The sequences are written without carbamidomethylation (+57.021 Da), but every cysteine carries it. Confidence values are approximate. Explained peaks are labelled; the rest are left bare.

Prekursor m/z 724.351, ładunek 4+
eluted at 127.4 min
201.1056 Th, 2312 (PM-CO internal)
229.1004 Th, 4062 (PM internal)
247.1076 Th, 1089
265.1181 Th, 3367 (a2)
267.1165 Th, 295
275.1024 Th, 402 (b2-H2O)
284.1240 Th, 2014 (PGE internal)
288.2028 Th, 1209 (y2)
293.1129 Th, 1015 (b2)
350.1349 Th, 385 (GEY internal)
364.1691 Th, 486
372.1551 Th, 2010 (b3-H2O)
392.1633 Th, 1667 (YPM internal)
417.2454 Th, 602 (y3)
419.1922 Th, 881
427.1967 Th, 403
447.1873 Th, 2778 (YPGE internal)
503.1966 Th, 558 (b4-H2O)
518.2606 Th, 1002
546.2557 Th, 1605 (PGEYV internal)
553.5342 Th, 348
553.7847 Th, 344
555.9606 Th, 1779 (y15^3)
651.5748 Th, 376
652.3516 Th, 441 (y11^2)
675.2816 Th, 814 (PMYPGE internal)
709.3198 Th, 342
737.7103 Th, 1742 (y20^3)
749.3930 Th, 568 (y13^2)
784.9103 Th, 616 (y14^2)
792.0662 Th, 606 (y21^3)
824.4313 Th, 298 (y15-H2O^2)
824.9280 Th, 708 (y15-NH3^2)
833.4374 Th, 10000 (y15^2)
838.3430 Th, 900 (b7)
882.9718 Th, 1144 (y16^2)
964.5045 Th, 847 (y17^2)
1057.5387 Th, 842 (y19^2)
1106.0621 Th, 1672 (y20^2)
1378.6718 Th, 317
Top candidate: EYPMYPGEYVPAGHNTLSSLRDELR
Est. probability: 0.99
Modifications: none
Backbone bonds with an ion: 13 of 24
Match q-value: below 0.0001
Organism: Leishmania tarentolae
Measured neutral mass: 2893.375 Da
Residues the ladder does not order: E1-Y2, P3-M4, G13-H14, N15-D22, L24-R25

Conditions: The study covers Leishmania tarentolae and Trypanosoma cruzi cruzi. Digestion of the proteins employed trypsin. Peptides were fragmented with HCD and the spectra were recorded on Q Exactive.